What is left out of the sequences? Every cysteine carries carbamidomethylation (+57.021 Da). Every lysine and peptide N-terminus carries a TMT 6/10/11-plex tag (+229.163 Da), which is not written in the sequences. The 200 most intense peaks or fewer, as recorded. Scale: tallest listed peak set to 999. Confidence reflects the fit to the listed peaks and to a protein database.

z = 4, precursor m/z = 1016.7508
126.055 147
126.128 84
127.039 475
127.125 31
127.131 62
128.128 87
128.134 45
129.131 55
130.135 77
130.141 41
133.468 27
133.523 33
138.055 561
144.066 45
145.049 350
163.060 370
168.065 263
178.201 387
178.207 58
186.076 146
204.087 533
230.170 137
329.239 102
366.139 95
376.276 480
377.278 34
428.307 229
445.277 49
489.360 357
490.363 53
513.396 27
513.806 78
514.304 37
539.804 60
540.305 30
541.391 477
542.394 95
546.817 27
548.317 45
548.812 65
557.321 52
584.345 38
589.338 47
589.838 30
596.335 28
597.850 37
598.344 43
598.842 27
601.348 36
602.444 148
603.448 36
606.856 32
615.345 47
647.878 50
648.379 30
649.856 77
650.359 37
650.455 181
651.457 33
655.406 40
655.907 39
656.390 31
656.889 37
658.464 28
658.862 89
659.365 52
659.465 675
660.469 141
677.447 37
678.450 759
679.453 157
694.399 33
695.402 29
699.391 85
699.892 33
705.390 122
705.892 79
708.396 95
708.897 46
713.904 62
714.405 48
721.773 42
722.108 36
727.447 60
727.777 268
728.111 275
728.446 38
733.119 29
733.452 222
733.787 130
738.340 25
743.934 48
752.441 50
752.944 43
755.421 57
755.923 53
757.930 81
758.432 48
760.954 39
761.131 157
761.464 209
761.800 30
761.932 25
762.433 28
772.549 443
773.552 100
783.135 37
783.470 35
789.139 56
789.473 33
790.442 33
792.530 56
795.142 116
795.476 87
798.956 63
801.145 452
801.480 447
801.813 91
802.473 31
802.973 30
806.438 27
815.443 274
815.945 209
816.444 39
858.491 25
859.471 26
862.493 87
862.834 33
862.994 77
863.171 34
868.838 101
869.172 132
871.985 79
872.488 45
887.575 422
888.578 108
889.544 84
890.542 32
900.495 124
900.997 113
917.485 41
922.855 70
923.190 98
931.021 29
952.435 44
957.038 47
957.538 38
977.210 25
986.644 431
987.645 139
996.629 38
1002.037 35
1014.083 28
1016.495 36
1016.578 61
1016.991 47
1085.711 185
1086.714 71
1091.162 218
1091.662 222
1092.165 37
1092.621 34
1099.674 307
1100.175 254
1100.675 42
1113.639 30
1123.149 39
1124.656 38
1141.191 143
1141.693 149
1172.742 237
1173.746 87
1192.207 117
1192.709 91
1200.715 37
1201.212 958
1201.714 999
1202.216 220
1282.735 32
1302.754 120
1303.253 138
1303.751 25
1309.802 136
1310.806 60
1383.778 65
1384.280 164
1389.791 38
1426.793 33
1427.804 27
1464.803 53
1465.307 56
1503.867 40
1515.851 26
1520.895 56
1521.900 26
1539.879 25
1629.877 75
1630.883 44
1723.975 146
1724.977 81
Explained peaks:
- y1, 376.276
- y2, 489.360
- y3, 602.444
- y4, 659.465
- y5, 772.549
- y6, 887.575
- y7, 986.644
- y8, 1085.711
- y9, 1172.742
- y10, 1309.802
- y10(2+), 655.406
- y12, 1520.895
- y12(2+), 760.954
- b1, 329.239
- b2, 428.307
- b3, 541.391
- b4, 678.450
- b6, 889.544
- b6(2+), 445.277
- b7(2+), 513.806
- b8(2+), 557.321
- b9(2+), 606.856
- b11, 1426.793
- b11(2+), 713.904
- b13(2+), 798.956
- y12-17, 1503.867
- y12-17(2+), 752.441
- b8-18(2+), 548.317
- b8-17(2+), 548.812
- b9-18(2+), 597.850
- b9-17(2+), 598.344
- b10-17(2+), 647.878
- b11-17(2+), 705.390
- b13-17(2+), 790.442
- a4, 650.455
- HexNAc fragment oxonium, 138.055
- HexNAc fragment oxonium, 144.066
- HexNAc-2H2O oxonium, 168.065
- HexNAc-H2O oxonium, 186.076
- HexNAc oxonium, 204.087
- HexHexNAc oxonium, 366.139
- Y0(3+), 733.452
- Y1(3+), 801.145
- Y2(3+), 868.838
- Y3(3+), 922.855
- Y0(2+), 1099.674
- Y1(2+), 1201.212
- Y2(2+), 1302.754
- Y3(2+), 1383.778
- Y4(2+), 1464.803
- precursor(4+), 1016.495
- cleaved tag, 230.170
- reporter ion, 126.128
- reporter ion, 127.125
- reporter ion, 127.131
- reporter ion, 128.128
- reporter ion, 128.134
- reporter ion, 129.131
- reporter ion, 130.135
- reporter ion, 130.141
- y1 iso1, 377.278
- y2 iso1, 490.363
- b7(2+) iso1, 514.304
- b3 iso1, 542.394
- b9-17(2+) iso1, 598.842
- y3 iso1, 603.448
- b10-17(2+) iso1, 648.379
- a4 iso1, 651.457
- y10(2+) iso1, 655.907
- y4 iso1, 660.469
- b4 iso1, 679.453
- b11-17(2+) iso1, 705.892
- b11(2+) iso1, 714.405
- Y0(3+) iso1, 733.787
- y12-17(2+) iso1, 752.944
- y5 iso1, 773.552
- Y1(3+) iso1, 801.480
- Y1(3+) iso2, 801.813
- Y2(3+) iso1, 869.172
- y6 iso1, 888.578
- b6 iso1, 890.542
- Y3(3+) iso1, 923.190
- y7 iso1, 987.645
- y8 iso1, 1086.714
- Y0(2+) iso1, 1100.175
- Y0(2+) iso2, 1100.675
- y9 iso1, 1173.746
- Y1(2+) iso1, 1201.714
- Y1(2+) iso2, 1202.216
- Y2(2+) iso1, 1303.253
- Y2(2+) iso2, 1303.751
- y10 iso1, 1310.806
- Y3(2+) iso1, 1384.280
- b11 iso1, 1427.804
- Y4(2+) iso1, 1465.307
- y12 iso1, 1521.900
What it could be:
1. VVLHPN(+1864.63)HSVVDIGLIK isolated at M+1 (prob. 0.90)
Modified residues: an N-glycan of composition HexNAc2Hex9 on N6 | Theoretical neutral mass: 4061.9694 Da | Cleavages seen: 14 of 15 | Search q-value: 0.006 | Source protein: Haptoglobin (Hp, Q61646) | Species: Mus musculus | Measured neutral mass: 4062.974 Da (M+1 peak)

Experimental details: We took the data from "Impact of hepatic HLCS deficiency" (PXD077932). The origin of the sample is Mus musculus. For digestion, trypsin was used. Precursors were fragmented using HCD; instrument: Orbitrap Fusion Lumos.